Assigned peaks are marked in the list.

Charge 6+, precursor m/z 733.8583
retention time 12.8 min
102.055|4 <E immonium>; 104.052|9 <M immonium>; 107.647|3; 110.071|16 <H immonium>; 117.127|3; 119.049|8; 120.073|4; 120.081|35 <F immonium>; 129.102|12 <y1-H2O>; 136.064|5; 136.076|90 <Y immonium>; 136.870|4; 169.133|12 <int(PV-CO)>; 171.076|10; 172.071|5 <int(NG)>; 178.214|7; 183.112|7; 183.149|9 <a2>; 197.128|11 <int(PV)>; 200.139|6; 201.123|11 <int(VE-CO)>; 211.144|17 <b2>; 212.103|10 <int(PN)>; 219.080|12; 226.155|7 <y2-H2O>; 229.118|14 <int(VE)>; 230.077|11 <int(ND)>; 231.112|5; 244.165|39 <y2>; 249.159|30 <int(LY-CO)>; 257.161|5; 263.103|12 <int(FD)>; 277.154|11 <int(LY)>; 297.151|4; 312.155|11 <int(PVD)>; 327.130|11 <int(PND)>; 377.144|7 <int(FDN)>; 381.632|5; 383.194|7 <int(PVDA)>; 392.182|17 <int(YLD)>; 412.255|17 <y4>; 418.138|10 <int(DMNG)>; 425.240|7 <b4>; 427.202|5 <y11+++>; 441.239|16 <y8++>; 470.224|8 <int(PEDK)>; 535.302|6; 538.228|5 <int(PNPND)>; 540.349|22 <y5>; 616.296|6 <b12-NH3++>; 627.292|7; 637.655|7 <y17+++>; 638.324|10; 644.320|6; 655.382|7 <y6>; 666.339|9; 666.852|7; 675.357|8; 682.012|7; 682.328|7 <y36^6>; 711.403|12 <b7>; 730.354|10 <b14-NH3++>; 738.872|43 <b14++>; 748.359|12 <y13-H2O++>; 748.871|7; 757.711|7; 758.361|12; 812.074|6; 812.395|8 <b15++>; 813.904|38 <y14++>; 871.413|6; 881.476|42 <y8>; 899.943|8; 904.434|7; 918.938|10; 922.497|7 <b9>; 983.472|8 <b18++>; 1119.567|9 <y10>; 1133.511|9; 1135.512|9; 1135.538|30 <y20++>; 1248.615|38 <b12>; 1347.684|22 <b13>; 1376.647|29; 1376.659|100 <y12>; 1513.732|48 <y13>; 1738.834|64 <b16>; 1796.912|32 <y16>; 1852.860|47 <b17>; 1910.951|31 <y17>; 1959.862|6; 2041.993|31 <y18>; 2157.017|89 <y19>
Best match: IPVDASKPNPNDVEFDNLYLDMNGIIHPC(+57.02)THPEDKPAPK (prob. 99%)
Error: -0.8 ppm
Matched intensity: 82%
Backbone bonds with an ion: 27 of 38
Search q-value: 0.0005
Neutral mass: 4397.106 Da

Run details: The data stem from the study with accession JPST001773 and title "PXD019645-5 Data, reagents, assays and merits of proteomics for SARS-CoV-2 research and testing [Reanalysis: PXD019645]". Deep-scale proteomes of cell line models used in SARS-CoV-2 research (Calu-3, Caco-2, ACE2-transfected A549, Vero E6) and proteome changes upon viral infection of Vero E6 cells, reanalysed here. Proteins were digested with trypsin. Tandem mass spectra were obtained on Orbitrap Fusion Lumos.